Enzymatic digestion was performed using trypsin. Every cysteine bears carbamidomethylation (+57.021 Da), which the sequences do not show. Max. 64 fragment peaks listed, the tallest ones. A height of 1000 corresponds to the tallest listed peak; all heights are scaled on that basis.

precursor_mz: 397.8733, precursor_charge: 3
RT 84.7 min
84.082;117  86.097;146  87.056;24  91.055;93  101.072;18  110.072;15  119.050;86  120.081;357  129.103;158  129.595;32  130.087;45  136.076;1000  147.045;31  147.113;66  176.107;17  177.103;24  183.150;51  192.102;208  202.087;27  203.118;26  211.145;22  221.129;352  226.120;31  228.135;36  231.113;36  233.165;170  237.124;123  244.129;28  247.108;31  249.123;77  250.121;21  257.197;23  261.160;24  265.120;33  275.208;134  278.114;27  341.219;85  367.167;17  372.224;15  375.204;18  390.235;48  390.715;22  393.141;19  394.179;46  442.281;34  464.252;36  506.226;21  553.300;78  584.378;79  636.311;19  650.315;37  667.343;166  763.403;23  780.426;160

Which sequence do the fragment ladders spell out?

Precursor record: m/z 397.8733 | charge 3+ | neutral mass 1190.598 Da.

y ions: C-terminus first, starting mass water plus a proton (19.018):
y1 147.113: +128.095 = K
y2 275.208: +128.095 = K
y3 390.235: +115.027 = D
y4 553.300: +163.065 = Y
y5 667.343: +114.043 = N
y6 780.426: +113.083 = L/I
Remaining mass between the last y ion and MH+: 411.18 = residues left unassigned

The steps fix [411.18 Da]LNYDKK, where a mass stands for residues that they leave open. Leu and Ile weigh the same, so both are written L.

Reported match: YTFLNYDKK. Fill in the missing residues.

411.18: YTF, 411.179 by calculation
The whole peptide comes to 1190.597 Da, against 1190.598 measured.

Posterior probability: 0.99
Ion assignments: 136.08 = imm Y | 120.08 = imm F | 221.13 = internal-TF-CO | 233.17 = internal-FL-CO | 667.34 = y5+ | 780.43 = y6+ | 129.10 = y1-H2O+ | 86.10 = imm L/I | 275.21 = y2+ | 237.12 = a2+ | 84.08 = imm K-NH3 | 553.30 = y4+ | 249.12 = internal-TF | 147.11 = y1+ | 390.24 = y3+ | 394.18 = b3-H2O+ | 130.09 = y1-NH3+ | 650.32 = y5-NH3+ | 228.14 = internal-LN | 464.25 = y7++ | 231.11 = internal-TF-H2O | 265.12 = b2+ | 129.60 = y2-NH3++ | 247.11 = b2-H2O+ | 244.13 = internal-DK | 278.11 = internal-NY | 87.06 = imm N | 261.16 = internal-FL | 257.20 = y2-H2O+ | 763.40 = y6-NH3+ | 390.72 = y6++ | 250.12 = internal-NY-CO | 506.23 = internal-LNYD | 393.14 = internal-NYD | 375.20 = internal-FLN | 372.22 = y3-H2O+